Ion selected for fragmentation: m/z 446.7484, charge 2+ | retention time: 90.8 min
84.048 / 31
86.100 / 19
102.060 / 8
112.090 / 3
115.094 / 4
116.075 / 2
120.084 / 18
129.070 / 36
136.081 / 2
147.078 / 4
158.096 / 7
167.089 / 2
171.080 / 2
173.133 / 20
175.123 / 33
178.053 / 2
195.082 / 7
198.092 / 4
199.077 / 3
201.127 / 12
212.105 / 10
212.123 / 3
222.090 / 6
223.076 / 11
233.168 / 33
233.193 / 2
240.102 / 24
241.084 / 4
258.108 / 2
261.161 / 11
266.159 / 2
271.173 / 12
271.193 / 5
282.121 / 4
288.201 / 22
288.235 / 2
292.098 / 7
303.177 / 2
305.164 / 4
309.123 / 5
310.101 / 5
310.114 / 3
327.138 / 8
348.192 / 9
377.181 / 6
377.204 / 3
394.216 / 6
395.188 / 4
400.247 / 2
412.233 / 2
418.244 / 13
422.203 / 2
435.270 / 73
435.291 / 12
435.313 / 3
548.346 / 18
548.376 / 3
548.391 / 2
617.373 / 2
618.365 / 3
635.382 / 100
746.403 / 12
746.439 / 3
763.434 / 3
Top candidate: EQSIFIR
Probability correct: 99%
Mods: none; Chemical formula: C40H65N11O12; Error: +0.9 ppm; Explained intensity: 43%; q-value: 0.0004; Organism: Helicobacter pylori; Observed mass: 891.482 Da
Peak identities:
m/z 635.38: y5
m/z 435.27: y3
m/z 240.10: b2-H2O
m/z 288.20: y2
m/z 548.35: y4
m/z 418.24: y3-NH3
m/z 746.40: y6-NH3
m/z 271.17: y2-NH3
m/z 348.19: internal-SIF
m/z 241.08: b2-NH3
m/z 618.37: y5-NH3
m/z 763.43: y6
m/z 617.37: y5-H2O
m/z 258.11: b2

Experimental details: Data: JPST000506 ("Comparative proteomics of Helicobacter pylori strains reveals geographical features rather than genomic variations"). Sample conditions: organism: Helicobacter pylori. Protease for the digest: trypsin.